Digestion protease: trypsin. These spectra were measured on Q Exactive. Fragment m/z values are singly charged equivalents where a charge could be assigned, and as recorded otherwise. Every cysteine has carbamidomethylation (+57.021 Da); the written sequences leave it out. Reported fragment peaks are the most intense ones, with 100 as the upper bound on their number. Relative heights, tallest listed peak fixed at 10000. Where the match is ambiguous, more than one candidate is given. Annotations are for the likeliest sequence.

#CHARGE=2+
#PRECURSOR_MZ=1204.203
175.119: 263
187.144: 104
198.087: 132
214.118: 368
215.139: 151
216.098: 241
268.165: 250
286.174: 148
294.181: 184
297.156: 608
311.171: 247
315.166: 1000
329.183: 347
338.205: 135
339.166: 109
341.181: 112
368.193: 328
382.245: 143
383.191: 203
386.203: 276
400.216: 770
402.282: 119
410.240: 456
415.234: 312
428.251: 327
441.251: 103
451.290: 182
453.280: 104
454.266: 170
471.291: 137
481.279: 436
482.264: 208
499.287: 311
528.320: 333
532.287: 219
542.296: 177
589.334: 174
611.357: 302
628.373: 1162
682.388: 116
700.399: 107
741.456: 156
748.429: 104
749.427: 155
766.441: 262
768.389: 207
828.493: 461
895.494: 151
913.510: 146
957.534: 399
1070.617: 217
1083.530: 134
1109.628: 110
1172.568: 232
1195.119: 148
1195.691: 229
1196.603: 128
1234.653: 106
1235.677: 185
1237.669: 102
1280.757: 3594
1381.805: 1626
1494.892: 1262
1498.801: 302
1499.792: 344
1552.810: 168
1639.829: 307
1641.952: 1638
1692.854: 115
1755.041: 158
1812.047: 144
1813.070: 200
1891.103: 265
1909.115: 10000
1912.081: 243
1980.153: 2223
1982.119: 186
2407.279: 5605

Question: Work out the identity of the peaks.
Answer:
mz,ion
175.119,y1
402.282,y3
628.373,y5
741.456,y6
828.493,y7
957.534,y8
1070.617,y9
1280.757,y11
1381.805,y12
1494.892,y13
1641.952,y14
1755.041,y15
1812.047,y16
1909.115,y17
1980.153,y18
214.118,b2
315.166,b3
428.251,b4
499.287,b5
766.441,b8
913.510,b9
611.357,y5-NH3
1891.103,y17-H2O
297.156,b3-H2O
410.240,b4-H2O
481.279,b5-H2O
482.264,b5-NH3
748.429,b8-H2O
895.494,b9-H2O
1109.628,b11-H2O
471.291,a5
1195.691,prec-NH3^2+
187.144,TI-CO internal
198.087,NT-H2O internal
215.139,TI internal
216.098,NT internal
268.165,PGL internal
286.174,TIA internal
311.171,NTI-H2O internal
329.183,NTI internal
400.216,NTIA internal
415.234,PGLF internal
454.266,PEKV internal
528.320,PGLFL internal

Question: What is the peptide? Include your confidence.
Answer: VNTIAPGLFLTPLLESLPEKVR (prob. 99%)

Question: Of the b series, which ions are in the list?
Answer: b2, b3, b4, b5, b8 and b9.